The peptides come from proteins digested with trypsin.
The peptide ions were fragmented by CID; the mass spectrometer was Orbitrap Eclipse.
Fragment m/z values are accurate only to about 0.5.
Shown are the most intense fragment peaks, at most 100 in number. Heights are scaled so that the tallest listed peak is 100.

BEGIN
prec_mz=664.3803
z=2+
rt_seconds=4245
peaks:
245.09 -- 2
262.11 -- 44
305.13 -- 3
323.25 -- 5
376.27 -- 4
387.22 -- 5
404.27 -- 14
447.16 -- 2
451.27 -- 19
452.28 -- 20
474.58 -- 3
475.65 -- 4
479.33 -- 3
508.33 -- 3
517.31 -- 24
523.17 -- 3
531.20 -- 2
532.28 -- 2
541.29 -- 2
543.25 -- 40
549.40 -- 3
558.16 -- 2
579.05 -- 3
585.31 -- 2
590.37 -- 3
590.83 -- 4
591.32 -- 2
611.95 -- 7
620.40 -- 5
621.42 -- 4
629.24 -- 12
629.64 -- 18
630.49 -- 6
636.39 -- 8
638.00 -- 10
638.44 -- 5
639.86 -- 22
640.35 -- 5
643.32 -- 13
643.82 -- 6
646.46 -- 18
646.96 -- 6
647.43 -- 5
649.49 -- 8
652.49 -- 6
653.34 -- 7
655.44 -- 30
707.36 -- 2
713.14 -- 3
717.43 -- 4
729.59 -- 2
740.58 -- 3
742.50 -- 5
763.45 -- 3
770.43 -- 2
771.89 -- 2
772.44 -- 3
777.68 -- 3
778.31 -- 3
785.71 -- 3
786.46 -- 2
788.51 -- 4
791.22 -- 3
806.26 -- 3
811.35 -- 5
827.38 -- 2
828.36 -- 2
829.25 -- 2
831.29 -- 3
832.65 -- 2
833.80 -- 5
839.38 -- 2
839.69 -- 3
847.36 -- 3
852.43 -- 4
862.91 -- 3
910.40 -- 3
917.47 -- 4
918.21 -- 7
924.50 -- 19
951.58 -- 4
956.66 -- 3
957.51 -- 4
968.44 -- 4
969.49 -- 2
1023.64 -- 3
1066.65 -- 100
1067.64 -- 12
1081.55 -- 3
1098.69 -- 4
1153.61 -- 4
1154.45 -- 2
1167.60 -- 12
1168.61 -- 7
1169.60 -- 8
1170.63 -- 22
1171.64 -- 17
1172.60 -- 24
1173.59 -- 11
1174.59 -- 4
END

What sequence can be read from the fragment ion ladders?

Neutral mass 1326.746 Da (precursor m/z 664.3803, 2+).

From a start of water plus a proton (19.018), the y ions read from the C-terminal end:
y2 262.11: +243.09 = a gap (could be D + Q, or E + N, or G + W, or R + S, in either order)
y ion 811.35: +549.24 = a gap of unknown composition
y ion 924.50: +113.15 = L/I
Mass difference, last y ion to MH+: 403.25 = V with the terminal +304.21

For the b series, read from the N-terminus and start from a proton (1.007):
b1 404.27: +403.26 = V with the terminal +304.21
b2 517.31: +113.04 = L/I
b3 630.49: +113.18 = L/I
b4 717.43: +86.94 = S
b5 788.51: +71.08 = A
b6 951.58: +163.07 = Y
b7 1066.65: +115.07 = D
b8 1153.61: +86.96 = S
What is left from the last b ion to MH+ less water: 156.13 = R

With a calculated mass of 1326.747 Da, [TMTpro]-VLLSAYDSR is the matched peptide. These steps cannot tell L from I.

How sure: very high, 99%
Peak annotations: y2-NH3 = 245.09, y2 = 262.11, a1 = 376.27, b1 = 404.27, b2 = 517.31, y4-NH3 = 523.17, b3 = 630.49, p-H2O++ = 655.44, b4 = 717.43, b5-H2O = 770.43, b5 = 788.51, y7 = 811.35, y8 = 924.50, b6 = 951.58, b7 = 1066.65, b7 iso1 = 1067.64, b8 = 1153.61, b8 iso1 = 1154.45